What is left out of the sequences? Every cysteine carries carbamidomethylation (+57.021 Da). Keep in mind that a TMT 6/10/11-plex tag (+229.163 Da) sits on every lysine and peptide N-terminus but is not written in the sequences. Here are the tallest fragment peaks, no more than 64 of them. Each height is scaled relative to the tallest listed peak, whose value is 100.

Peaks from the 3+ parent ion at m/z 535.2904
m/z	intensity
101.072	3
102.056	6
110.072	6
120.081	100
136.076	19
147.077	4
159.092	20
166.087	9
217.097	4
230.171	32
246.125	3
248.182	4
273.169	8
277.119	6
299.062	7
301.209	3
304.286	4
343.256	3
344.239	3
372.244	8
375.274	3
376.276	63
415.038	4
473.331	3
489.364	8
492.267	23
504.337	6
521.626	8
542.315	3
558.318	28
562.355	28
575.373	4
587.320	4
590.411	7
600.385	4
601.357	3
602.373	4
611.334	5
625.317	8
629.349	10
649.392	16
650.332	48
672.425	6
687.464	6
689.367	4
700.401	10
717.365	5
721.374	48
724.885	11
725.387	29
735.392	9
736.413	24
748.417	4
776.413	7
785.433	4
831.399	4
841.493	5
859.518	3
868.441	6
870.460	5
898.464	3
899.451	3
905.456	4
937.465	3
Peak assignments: 376.276 -> y1; 562.355 -> y2; 649.392 -> y3; 736.413 -> y4; 301.209 -> b1; 372.244 -> b2; 650.332 -> b4; 721.374 -> b5; 868.441 -> b6; 273.169 -> y2-17^2; 937.465 -> b7-18; 120.081 -> imm(F); 136.076 -> imm(Y); 159.092 -> imm(W); 230.171 -> whole tag
Match: AAYDAFSSWK - confident, 99%
Formula: C70[13C]8H112N14[15N]2O20; Mass error: +2.9 ppm; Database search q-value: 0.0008; Protein: Succinate-semialdehyde dehydrogenase, mitochondrial (Aldh5a1, P51650); Protein's organism: Rattus norvegicus; Precursor neutral mass: 1602.849 Da

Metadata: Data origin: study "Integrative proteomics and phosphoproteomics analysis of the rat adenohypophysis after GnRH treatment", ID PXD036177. The sample analysed here came from Rattus norvegicus. Recorded for this sample: material: adenohypophysis; multiplexed conditions: negative control and GnRH (gonadorelin) treated. The sample was digested using trypsin. The instrument in this experiment was Q Exactive HF; ions were fragmented by HCD.